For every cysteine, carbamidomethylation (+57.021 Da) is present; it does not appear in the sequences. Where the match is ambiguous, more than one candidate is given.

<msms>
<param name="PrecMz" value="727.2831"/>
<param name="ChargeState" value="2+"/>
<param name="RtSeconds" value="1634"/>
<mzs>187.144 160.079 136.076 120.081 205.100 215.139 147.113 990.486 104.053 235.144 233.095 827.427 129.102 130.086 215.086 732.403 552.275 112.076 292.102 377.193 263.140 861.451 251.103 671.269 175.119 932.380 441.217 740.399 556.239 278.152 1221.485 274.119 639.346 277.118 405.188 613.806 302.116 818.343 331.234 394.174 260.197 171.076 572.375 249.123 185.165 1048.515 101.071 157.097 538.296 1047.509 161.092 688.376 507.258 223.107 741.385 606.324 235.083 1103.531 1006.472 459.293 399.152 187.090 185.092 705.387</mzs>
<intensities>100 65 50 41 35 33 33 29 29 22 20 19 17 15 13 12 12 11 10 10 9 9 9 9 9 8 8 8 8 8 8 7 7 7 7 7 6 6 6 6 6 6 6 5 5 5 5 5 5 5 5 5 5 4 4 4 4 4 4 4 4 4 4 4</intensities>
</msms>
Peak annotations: 147.113 [y1 +K] | 278.152 [y2 +M] | 441.217 [y3 +Y] | 556.239 [y4 +D] | 671.269 [y5 +D] | 818.343 [y6 +F] | 932.380 [y7 +N] | 233.095 [b2 +MT] | 129.102 [y1-H2O] | 130.086 [y1-NH3] | 215.086 [b2-H2O] | 302.116 [b3-H2O] | 205.100 [a2] | 104.053 [imm. M] | 120.081 [imm. F] | 136.076 [imm. Y]
Suggested sequence: MTSSDNFDDYMK
Confidence in the match: 0.99
Explained intensity: 36%; Bond coverage: 8 of 11; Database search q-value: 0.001; Protein match: Fatty acid-binding protein, heart (FABPH, B5X7J2); Position in protein: 11-22; Species: Salmo salar
Looks chimeric with: VYSPGDEVVLSCK [z=2] - 263.140 [b2] | 394.174 [y3] | 507.258 [y4] | 606.324 [y5] | 1103.531 [y10]

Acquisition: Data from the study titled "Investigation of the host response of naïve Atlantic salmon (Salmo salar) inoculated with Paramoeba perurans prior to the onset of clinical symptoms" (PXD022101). The sample material stems from Salmo salar. Naive Atlantic salmon were challenged with the amoeba Paramoeba perurans, the cause of amoebic gill disease, and gill and serum were sampled from unchallenged controls and at 2, 3, 4, 7, 9, 11 and 14 days post-inoculation (four fish per timepoint). Label-free proteomics compared each timepoint with naive controls to characterise the early host immune response. This deposit holds serum runs only. Sample conditions: material: blood serum. Digestion of the proteins employed trypsin. Fragment spectra were generated by HCD and measured on Q Exactive.